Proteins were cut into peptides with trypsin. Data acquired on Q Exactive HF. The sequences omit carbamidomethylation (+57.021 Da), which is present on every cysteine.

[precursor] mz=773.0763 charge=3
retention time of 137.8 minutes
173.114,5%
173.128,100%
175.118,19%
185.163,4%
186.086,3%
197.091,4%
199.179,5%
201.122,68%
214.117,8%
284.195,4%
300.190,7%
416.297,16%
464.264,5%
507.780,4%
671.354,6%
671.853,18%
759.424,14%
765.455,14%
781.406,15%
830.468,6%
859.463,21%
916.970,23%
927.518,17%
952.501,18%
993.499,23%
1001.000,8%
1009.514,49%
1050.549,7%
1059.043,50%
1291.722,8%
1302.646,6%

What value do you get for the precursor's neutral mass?
Multiplying (m/z − 1.00728) by 3 gives a neutral mass of 2316.207 Da.

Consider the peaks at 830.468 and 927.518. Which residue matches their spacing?
A residue mass of 97.053, that of proline (P), matches the observed gap of 97.050.

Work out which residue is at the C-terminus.
Lysine [K].

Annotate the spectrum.
416.297 = y3, 830.468 = y7, 927.518 = y8, 464.264 = y8²⁺, 507.780 = y9²⁺, 759.424 = y13²⁺, 859.463 = y15²⁺, 916.970 = y16²⁺, 952.501 = y17²⁺, 1009.514 = y18²⁺, 1059.043 = y19²⁺, 201.122 = b2, 300.190 = b3, 1001.000 = y18-NH3²⁺, 173.128 = a2, 186.086 = int(NA), 214.117 = int(VN)

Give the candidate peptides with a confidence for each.
SIVNADAEARYLSPGELDRIK, 99%

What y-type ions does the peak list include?
y3, y7, y8, y9, y13, y15, y16, y17, y18 and y19.

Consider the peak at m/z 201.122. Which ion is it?
m/z 201.122 is identified as b2, representing the first 2 residues (SI), charge 1+.

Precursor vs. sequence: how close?
theoretical_mz=773.0764; error=-0.1 ppm.